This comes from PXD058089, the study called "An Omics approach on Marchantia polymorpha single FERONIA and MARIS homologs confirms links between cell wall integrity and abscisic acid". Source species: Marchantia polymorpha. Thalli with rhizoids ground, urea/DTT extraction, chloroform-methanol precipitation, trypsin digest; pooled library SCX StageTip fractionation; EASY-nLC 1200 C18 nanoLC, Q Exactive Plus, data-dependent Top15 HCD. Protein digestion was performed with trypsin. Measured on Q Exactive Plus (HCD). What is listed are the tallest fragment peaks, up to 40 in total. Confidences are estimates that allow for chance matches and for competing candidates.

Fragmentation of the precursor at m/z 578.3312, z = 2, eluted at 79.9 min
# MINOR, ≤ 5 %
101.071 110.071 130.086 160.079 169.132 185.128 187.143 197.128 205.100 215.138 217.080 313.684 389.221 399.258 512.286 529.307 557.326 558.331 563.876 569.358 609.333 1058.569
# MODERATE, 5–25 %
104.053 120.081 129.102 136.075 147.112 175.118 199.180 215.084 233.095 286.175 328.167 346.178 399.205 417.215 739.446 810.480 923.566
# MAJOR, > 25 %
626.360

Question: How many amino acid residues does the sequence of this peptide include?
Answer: Peptide length = 11 residues.

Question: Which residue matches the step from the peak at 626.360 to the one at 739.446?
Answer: The interval measures 113.086 and matches leucine or isoleucine (L/I), residue mass 113.084.

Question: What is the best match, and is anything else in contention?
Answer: MTLAIPGPSLR (confidence 0.99)

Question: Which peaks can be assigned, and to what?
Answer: 104.053 immonium M, 175.118 y1, 185.128 int LA, 187.143 int TL-CO, 197.128 int TL-H2O, 205.100 a2, 215.084 b2-H2O, 215.138 int TL, 233.095 b2, 286.175 int TLA, 313.684 y6++, 328.167 b3-H2O, 346.178 b3, 389.221 a4, 399.205 b4-H2O, 399.258 int TLAI, 417.215 b4, 512.286 b5-H2O, 529.307 y5, 626.360 y6, 739.446 y7, 810.480 y8, 923.566 y9

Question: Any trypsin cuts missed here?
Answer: No missed cleavages.

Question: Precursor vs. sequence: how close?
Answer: From the calculated m/z, 578.3314, an error of -0.3 ppm follows.